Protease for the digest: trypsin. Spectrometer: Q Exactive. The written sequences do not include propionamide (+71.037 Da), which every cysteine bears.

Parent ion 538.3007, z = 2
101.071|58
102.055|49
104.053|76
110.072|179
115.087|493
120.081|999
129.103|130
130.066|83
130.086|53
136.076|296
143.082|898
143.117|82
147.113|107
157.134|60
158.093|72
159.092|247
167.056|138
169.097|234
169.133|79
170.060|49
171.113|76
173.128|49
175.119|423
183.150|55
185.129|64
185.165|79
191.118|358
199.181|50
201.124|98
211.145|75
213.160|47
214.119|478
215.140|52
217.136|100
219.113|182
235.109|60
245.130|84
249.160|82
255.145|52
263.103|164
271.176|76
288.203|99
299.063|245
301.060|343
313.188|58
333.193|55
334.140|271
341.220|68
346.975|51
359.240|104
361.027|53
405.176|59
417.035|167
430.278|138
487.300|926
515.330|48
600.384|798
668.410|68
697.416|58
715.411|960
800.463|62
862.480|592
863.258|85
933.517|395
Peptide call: AAAFDLGAALR - firm
Modifications: none | Theoretical neutral mass: 1074.5822 Da | Error: +4.3 ppm | Intensity explained: 69% | Bonds covered: 9 of 10 | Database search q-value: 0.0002 | Neutral mass: 1074.587 Da | Residues the ladder does not order: none
Ion assignments:
175.119,y1
288.203,y2
359.240,y3
430.278,y4
487.300,y5
600.384,y6
715.411,y7
862.480,y8
933.517,y9
143.082,b2
214.119,b3
158.093,y1-17
271.176,y2-17
115.087,a2
143.117,int LG-28
157.134,int AL-28
171.113,int LG
185.129,int AL
191.118,int AF-28
219.113,int AF
235.109,int FD-28
263.103,int FD
313.188,int LGAA
334.140,int AFD
405.176,int AAFD
120.081,imm. F